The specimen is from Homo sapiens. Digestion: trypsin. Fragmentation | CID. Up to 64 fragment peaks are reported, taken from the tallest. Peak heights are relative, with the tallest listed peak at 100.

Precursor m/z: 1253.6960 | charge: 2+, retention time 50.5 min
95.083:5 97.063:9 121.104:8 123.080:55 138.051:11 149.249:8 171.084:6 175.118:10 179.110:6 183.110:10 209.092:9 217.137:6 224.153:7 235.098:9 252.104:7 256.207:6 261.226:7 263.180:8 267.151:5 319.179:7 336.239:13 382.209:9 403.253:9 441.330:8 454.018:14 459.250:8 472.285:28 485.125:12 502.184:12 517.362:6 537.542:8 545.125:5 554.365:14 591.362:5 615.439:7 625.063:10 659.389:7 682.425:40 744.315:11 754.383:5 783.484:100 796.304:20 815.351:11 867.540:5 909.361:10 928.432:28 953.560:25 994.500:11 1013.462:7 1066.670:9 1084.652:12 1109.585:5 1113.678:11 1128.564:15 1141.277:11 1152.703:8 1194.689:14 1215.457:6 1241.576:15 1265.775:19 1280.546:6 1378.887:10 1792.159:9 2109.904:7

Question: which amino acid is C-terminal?
R, that is, arginine.

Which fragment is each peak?
y1 175.118 | y4 472.285 | y6 682.425 | y7 783.484 | y9 953.560 | y10 1066.670 | y12 1265.775 | b5 502.184 | b7 744.315 | b8 815.351 | b9 928.432 | b11 1128.564

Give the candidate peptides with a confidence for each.
* GEDEAELALSLLAQLGITPLPLSR (confidence 0.99)

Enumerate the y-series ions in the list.
y1, y4, y6, y7, y9, y10 and y12.

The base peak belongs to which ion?
At m/z 783.484: y7, corresponding to the last 7 residues (TPLPLSR), charge 1+.

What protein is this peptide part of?
Microtubule-associated protein 1S (MAP1S, Q66K74), residues 351 to 374.

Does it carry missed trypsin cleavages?
There are none.